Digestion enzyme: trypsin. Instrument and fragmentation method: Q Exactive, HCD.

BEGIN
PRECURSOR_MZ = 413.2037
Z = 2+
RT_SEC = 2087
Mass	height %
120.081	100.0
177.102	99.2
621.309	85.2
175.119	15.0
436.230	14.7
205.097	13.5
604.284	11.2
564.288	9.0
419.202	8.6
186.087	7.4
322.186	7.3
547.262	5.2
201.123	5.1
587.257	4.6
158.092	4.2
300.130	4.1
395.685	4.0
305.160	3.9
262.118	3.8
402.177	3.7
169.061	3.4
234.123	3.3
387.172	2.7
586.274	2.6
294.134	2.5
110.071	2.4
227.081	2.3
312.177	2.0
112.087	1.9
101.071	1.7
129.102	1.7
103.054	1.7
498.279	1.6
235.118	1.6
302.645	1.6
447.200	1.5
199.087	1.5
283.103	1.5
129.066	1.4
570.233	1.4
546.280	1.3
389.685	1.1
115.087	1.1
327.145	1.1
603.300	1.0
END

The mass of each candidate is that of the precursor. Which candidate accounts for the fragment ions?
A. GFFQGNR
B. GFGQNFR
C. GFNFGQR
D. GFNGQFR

Option B. Tally of matched b and y ions: 3 for A, 7 for B, 3 for C and 4 for D.

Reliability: almost certain, 99%
Peak labels:
immonium Q	101.071
immonium R-17	112.087
immonium F	120.081
y1-17	158.092
y1	175.119
a2	177.102
int GQ	186.087
b2	205.097
a3	234.123
b3	262.118
int GQN	300.130
y5-17^2+	302.645
y2-17	305.160
y2	322.186
y3-17	419.202
y3	436.230
int FGQN	447.200
y4-18	546.280
y4-17	547.262
y4	564.288
y5-17	604.284
y5	621.309